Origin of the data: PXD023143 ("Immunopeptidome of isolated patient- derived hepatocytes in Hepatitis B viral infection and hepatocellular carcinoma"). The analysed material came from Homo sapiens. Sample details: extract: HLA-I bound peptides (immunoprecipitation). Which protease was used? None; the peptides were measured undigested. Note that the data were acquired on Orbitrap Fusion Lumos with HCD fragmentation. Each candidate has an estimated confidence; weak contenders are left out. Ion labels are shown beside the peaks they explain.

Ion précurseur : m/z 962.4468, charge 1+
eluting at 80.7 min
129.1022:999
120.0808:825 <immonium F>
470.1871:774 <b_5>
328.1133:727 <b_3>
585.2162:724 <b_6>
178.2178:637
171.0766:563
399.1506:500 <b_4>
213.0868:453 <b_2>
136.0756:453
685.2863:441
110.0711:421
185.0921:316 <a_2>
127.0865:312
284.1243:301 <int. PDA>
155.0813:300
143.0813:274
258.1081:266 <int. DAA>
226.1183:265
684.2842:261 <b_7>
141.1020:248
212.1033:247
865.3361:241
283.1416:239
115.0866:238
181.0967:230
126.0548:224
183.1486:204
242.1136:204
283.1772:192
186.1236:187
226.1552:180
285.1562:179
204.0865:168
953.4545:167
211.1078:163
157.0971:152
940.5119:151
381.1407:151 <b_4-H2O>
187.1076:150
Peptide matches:
1) DPDAADVFL: 98%
Molecular formula: C43H63N9O16
Mass error: +0.3 ppm
Matched intensity: 39%
Backbone bonds with an ion: 6 of 8
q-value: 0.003
Taxon: Homo sapiens
Neutral mass: 961.440 Da
Order taken from the database: D1-P2, F8-L9